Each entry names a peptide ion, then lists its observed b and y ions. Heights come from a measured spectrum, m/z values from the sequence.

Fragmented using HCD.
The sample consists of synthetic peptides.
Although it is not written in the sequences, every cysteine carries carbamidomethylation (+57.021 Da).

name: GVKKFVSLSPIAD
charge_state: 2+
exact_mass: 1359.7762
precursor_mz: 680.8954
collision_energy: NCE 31
#m/z (Th)	Relative intensity	label
1204.694	2.0	y11
1156.709	10.0	b11
1076.599	3.0	y10
1043.625	2.0	b10
946.572	55.0	b9
859.540	22.0	b8
746.456	11.0	b7
702.367	3.0	y7
659.424	27.0	b6
615.335	1.0	y6
614.377	20.0	b12^2+
602.850	3.0	y11^2+
578.858	34.0	b11^2+
560.355	12.0	b5
522.316	73.0	b10^2+
502.251	26.0	y5
473.790	16.0	b9^2+
430.274	2.0	b8^2+
415.219	100.0	y4
413.287	7.0	b4
318.166	6.0	y3
285.192	2.0	b3
205.082	34.0	y2
157.097	13.0	b2
134.045	9.0	y1
END

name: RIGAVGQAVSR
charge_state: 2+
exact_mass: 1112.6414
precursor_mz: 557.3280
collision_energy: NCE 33
#m/z (Th)	Relative intensity	label
957.548	100.0	y10
939.537	46.0	b10
852.505	48.0	b9
844.464	86.0	y9
787.442	12.0	y8
753.437	92.0	b8
716.405	16.0	y7
682.399	45.0	b7
617.337	33.0	y6
554.341	14.0	b6
497.319	16.0	b5
470.272	11.0	b10^2+
398.251	8.0	b4
377.222	31.0	b8^2+
341.703	11.0	b7^2+
262.151	12.0	y2
175.119	86.0	y1
END

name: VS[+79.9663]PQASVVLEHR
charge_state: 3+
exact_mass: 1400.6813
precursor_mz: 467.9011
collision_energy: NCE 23
#m/z (Th)	Relative intensity	label
1038.569	4.0	y9
910.510	11.0	y8
848.391	4.0	b8
839.473	10.0	y7
752.441	9.0	y6
749.323	7.0	b7
653.373	35.0	y5
651.814	12.0	y11^2+
650.255	5.0	b6
568.315	100.0	y10^2+
554.305	57.0	y4
519.788	9.0	y9^2+
455.759	10.0	y8^2+
441.220	39.0	y3
376.724	3.0	y6^2+
327.190	22.0	y5^2+
312.178	14.0	y2
277.656	14.0	y4^2+
267.074	30.0	b2
175.119	7.0	y1
END